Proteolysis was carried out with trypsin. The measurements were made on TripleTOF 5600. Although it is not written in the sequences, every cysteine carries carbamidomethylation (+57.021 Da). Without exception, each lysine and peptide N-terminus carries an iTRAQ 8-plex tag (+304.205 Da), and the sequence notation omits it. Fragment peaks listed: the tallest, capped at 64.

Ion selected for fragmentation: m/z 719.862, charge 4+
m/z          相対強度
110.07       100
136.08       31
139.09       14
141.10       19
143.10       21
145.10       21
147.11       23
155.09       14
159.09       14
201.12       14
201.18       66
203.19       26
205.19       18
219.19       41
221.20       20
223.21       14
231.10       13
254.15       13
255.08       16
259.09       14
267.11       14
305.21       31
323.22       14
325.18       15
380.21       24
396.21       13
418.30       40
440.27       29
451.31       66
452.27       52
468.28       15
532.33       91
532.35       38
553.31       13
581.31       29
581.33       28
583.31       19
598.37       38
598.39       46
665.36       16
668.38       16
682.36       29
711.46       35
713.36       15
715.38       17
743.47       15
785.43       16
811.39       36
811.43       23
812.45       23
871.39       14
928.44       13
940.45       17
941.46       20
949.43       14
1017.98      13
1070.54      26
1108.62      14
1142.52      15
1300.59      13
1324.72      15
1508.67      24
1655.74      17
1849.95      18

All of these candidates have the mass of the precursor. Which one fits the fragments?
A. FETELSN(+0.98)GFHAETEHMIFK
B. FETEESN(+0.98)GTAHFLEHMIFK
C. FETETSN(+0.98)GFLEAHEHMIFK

B (FETEESN(+0.98)GTAHFLEHMIFK).

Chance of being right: 95%
Peak assignments:
| m/z | ion |
|---|---|
| 110.07 | H immonium |
| 305.21 | intact tag |
| 451.31 | y1+ |
| 452.27 | b1+ |
| 581.33 | b2+ |
| 598.39 | y2+ |
| 682.36 | b3+ |
| 711.46 | y3+ |
| 811.43 | b4+ |
| 940.45 | b5+ |
| 949.43 | b14++ |
| 1017.98 | b15++ |
| 1108.62 | y6+ |
| 1142.52 | b7+ |
| 1300.59 | b9+ |
| 1508.67 | b11+ |
| 1655.74 | b12+ |
| 1849.95 | y13+ |